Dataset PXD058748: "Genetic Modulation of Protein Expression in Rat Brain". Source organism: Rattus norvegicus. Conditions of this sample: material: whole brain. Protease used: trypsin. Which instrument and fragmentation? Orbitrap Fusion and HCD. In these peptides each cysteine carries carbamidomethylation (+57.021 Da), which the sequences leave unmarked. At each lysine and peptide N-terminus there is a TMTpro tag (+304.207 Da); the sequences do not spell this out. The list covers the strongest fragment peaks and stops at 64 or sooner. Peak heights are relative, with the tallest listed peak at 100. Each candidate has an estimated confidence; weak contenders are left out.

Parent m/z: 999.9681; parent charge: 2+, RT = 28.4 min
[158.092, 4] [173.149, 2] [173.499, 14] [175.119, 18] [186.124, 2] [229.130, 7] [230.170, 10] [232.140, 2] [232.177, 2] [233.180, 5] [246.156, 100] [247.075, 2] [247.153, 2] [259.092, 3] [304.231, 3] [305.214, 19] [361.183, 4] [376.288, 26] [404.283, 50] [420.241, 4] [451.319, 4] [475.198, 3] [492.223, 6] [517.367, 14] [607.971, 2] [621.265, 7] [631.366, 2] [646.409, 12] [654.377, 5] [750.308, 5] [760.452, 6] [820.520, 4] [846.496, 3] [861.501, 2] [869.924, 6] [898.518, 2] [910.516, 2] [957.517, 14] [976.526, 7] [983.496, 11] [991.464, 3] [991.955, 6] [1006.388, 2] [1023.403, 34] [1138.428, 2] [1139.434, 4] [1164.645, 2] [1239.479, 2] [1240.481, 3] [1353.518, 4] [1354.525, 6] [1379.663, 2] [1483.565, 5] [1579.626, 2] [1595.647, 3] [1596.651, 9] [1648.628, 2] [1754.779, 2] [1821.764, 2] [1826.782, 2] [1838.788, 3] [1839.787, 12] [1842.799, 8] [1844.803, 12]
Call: VIENTDGSEEEMDAR 0.99
Modified residues: only the fixed ones | Formula: C74[13C]7H132N20[15N]2O34S | Mass error: +2.2 ppm | Share of listed intensity explained: 66% | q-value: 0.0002 | Protein's organism: Rattus norvegicus | Observed mass: 1997.922 Da | Stretches of unproven order: G7-E9
Peaks accounted for: y1-NH3 158.092, y1 175.119, y2-NH3 229.130, y2 246.156, int. MD 247.075, int. EE 259.092, intact tag 305.214, y3 361.183, a1 376.288, b1 404.283, y4-NH3 475.198, y4 492.223, b2 517.367, y5 621.265, b3 646.409, y6 750.308, b4 760.452, b5 861.501, b6 976.526, y9 1023.403, y10 1138.428, y11 1239.479, y12 1353.518, y12 13C 1354.525, y14 1595.647